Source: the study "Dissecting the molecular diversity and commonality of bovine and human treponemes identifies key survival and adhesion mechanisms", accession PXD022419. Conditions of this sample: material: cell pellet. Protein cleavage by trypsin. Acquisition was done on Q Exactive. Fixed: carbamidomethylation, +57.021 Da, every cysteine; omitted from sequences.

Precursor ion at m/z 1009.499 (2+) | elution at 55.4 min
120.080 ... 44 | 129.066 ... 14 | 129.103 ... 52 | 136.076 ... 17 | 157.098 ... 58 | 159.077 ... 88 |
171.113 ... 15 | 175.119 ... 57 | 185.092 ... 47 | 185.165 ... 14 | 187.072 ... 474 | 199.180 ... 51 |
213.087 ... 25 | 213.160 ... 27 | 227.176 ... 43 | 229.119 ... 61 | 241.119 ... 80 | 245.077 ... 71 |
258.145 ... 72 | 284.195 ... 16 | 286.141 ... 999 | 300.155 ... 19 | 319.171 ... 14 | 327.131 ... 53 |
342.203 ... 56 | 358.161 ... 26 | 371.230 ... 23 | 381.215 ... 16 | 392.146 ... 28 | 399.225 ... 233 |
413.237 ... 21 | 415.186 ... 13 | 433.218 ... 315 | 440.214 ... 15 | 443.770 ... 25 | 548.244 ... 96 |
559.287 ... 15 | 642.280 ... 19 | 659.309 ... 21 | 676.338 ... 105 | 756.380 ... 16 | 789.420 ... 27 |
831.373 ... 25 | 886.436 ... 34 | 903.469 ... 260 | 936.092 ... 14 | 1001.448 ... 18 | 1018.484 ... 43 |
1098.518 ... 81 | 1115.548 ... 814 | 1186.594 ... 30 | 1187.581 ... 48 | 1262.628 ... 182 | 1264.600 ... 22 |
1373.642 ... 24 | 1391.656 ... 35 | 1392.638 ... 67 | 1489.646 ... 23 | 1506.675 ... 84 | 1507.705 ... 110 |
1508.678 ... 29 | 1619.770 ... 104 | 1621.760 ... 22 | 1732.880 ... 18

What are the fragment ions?
y(1)+	175.119
y(3)+	319.171
y(4)+	433.218
y(5)+	548.244
y(6)+	676.338
y(7)+	789.420
y(8)+	903.469
y(9)+	1018.484
y(10)+	1115.548
y(11)+	1262.628
y(12)+	1391.656
y(13)+	1506.675
y(14)+	1619.770
b(2)+	187.072
b(3)+	286.141
b(4)+	399.225
b(7)+	756.380
y(6)-NH3+	659.309
y(8)-NH3+	886.436
y(10)-NH3+	1098.518
y(12)-H2O+	1373.642
y(13)-NH3+	1489.646
b(4)-H2O+	381.215
a(2)+	159.077
a(3)+	258.145
a(4)+	371.230
internal AV	171.113
internal PD-CO	185.092
internal VI-CO	185.165
internal IL-CO	199.180
internal PD	213.087
internal VI	213.160
internal IL	227.176
internal LD	229.119
internal DE	245.077
internal PDN	327.131
internal ILD	342.203
internal LDE	358.161
internal DEF	392.146
internal PDNI	440.214
imm. F	120.080

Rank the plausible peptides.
{"DAVILDEFPDNIKDNSGR": "99%"}